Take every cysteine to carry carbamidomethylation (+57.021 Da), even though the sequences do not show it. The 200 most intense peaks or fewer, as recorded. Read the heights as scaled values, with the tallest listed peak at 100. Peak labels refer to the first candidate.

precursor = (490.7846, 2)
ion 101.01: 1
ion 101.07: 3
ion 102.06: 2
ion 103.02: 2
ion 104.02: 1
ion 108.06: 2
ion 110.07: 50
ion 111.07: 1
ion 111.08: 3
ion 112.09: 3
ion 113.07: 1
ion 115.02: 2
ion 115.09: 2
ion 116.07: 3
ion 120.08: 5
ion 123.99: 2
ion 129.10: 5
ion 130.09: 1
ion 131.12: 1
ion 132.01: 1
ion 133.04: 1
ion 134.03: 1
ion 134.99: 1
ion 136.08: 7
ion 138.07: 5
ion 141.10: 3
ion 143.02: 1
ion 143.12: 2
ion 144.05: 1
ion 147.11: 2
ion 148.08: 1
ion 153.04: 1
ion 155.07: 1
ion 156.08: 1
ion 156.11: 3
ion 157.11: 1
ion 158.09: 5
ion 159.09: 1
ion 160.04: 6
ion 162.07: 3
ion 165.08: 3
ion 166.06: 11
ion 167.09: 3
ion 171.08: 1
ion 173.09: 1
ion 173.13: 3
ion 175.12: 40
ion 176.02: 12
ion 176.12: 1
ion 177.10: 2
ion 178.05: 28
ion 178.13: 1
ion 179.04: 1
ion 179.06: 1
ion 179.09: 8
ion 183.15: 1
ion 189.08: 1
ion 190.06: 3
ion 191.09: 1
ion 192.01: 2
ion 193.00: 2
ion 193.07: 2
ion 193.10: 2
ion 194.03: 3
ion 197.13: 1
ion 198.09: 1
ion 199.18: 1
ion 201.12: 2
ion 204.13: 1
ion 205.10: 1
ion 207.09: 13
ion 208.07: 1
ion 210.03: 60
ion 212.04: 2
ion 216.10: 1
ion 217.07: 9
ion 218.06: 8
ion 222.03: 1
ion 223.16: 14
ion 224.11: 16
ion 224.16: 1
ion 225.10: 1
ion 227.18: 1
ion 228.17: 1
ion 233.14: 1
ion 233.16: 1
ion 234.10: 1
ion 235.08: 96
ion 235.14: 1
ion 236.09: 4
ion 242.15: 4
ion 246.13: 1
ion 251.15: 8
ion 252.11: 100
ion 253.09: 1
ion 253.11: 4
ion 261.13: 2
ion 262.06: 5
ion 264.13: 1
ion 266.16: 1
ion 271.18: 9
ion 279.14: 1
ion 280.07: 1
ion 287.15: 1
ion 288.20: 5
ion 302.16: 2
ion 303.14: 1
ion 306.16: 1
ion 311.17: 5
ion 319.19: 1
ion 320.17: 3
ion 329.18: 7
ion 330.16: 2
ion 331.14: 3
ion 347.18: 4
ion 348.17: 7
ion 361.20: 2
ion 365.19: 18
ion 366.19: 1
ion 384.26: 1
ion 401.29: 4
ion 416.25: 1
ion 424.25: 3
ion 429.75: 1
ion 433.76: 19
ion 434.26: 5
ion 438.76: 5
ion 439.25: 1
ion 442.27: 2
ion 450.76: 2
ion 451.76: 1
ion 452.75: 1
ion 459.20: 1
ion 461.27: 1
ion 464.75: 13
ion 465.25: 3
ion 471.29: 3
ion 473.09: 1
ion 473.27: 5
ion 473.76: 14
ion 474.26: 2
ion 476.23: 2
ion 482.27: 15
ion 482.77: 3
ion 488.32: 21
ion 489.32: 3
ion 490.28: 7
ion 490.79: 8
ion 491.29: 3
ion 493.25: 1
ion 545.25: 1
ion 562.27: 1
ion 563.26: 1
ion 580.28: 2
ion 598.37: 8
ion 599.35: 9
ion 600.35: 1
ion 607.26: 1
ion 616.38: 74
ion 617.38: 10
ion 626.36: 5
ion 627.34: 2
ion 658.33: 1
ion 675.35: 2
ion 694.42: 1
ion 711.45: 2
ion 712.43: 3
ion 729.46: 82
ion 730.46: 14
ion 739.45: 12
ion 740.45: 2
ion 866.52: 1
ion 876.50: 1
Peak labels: b2 at 252.11, b2-NH3 at 235.08, y6 at 729.46, y5 at 616.38, immonium H at 110.07, y1 at 175.12, y4 at 488.32, y7(2+) at 433.76, b3 at 365.19, a2 at 224.11, p-NH3(2+) at 482.27, HI-CO internal at 223.16, y6 isotope at 730.46, y5 isotope at 617.38, y2-NH3 at 271.18, y5-NH3 at 599.35, y5-H2O at 598.37, HI internal at 251.15, p(2+) at 490.79, b3-NH3 at 348.17, IQS internal at 329.18, y1-NH3 at 158.09, y2 at 288.20, IQS-H2O internal at 311.17, y7(2+) isotope at 434.26, b2 isotope at 253.11, b2-NH3 isotope at 236.09, IQ internal at 242.15, y3 at 401.29, immonium Q at 101.07, a4 at 465.25, p(2+) isotope at 491.29, y4 isotope at 489.32, y6-NH3 at 712.43, immonium R-NH3 at 112.09, p-NH3(2+) isotope at 482.77, y4-NH3 at 471.29, SI-CO internal at 173.13, SI internal at 201.12, IQSI internal at 442.27, y6-H2O at 711.45, b4-NH3 at 476.23, b6-H2O at 675.35, b5 at 580.28, II-CO internal at 199.18, y1-H2O at 157.11, y1 isotope at 176.12, b5-H2O at 562.27, y3-NH3 at 384.26, b2-H2O at 234.10, QS internal at 216.10, II internal at 227.18, y5-NH3 isotope at 600.35, b4 at 493.25, QS-H2O internal at 198.09, b3 isotope at 366.19, y7 at 866.52, b5-NH3 at 563.26, immonium H isotope at 111.07, HI-CO internal isotope at 224.16
Candidate: NHIQSIIR
Probability: 99%
Modified residues: none
Elemental formula: C42H73N15O12
Mass error: -1.7 ppm
Intensity explained: 65%
Bond coverage: 7 of 7
Precursor neutral mass: 979.555 Da
Residues the ladder does not order: none

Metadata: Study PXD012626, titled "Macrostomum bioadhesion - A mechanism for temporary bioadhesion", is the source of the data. Organism(s): Macrostomum lignano. Sample conditions: strain: DV1; material: adhesive footprints. The enzyme used for digestion was trypsin. Instrument = Q Exactive; fragmentation = HCD.